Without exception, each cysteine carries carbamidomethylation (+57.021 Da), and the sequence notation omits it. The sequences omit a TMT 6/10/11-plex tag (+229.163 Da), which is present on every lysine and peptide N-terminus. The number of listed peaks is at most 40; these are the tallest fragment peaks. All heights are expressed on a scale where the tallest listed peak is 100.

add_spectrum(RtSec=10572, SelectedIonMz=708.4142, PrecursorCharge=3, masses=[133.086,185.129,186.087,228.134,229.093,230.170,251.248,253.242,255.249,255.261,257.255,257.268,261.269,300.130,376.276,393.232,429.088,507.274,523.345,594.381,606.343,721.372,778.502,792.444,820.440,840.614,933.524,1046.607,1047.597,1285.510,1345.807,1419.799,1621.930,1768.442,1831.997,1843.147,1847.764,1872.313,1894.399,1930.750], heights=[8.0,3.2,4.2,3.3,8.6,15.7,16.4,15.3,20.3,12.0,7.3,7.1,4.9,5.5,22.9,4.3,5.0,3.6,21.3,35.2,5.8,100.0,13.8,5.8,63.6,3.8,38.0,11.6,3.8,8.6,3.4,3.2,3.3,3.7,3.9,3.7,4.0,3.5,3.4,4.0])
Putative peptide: YGGVDVLINNAAIAFK (firm)
PTMs: only the fixed ones; Chemical formula: C93[13C]8H161N21[15N]2O26; Monoisotopic mass: 2122.2192 Da; Explained intensity: 71%; Source protein: Carbonyl reductase [NADPH] 1-like (A0A3Q2D9J1)
Identified fragments: 185.129 = internal AI, 186.087 = internal NA, 228.134 = internal IN, 229.093 = internal NN, 230.170 = tag ion, 300.130 = internal NNA, 376.276 = y1+, 393.232 = b1+, 507.274 = b3+, 523.345 = y2+, 594.381 = y3+, 606.343 = b4+, 721.372 = b5+, 778.502 = y5+, 792.444 = a6+, 820.440 = b6+, 933.524 = b7+, 1046.607 = b8+

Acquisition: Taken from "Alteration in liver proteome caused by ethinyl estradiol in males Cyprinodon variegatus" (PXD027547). Species of origin: Cyprinodon variegatus. The sample: run type: fraction series; material: liver; sex: male; TMT mix: 5 ethinyl estradiol 100 ng/L pools and 5 solvent control (DMSO) pools; time: 7 days exposure. Protease used: trypsin. Source instrument: LTQ Orbitrap Elite.